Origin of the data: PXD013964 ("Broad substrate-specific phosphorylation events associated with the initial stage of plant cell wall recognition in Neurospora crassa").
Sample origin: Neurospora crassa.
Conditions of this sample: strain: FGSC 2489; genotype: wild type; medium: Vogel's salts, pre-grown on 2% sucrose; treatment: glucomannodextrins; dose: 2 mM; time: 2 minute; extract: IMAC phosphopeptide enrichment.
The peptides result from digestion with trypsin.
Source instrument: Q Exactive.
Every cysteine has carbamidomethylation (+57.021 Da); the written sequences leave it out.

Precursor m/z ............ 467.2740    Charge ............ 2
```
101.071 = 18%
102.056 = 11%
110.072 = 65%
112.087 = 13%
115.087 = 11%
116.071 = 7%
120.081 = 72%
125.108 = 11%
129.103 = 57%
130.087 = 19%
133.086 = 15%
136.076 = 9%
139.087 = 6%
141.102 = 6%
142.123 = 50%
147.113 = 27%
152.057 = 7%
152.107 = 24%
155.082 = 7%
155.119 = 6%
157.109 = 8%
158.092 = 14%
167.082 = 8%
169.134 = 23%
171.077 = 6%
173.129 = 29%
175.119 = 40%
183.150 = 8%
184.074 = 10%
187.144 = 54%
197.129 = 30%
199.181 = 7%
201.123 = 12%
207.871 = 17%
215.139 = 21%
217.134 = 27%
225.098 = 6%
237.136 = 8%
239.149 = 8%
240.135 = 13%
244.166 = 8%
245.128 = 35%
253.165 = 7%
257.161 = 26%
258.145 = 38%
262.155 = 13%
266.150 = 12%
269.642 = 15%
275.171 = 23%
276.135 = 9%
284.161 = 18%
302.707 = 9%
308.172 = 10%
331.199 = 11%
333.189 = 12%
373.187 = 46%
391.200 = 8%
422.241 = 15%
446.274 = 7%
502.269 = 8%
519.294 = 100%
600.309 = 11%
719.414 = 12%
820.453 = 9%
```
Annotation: 101.071: Q immonium; 120.081: F immonium; 129.103: y1-H2O; 130.087: y1-NH3; 147.113: y1; 187.144: a2; 197.129: b2-H2O; 215.139: b2; 257.161: y2-H2O; 258.145: y2-NH3; 275.171: y2; 284.161: b3-H2O; 373.187: internal PFQ; 422.241: y3; 502.269: y4-NH3; 519.294: y4; 719.414: y6; 820.453: y7
Peptide call: LTSLPFQK
Probability: 99%
Mods: none
Molecular formula: C44H72N10O12
Error: +0.4 ppm
From protein: Nuclear transport factor 2 (ntf2, P87102)
Location: 54-61
Species: Neurospora crassa
Precursor neutral mass: 932.533 Da
Stretches of unproven order: S3-L4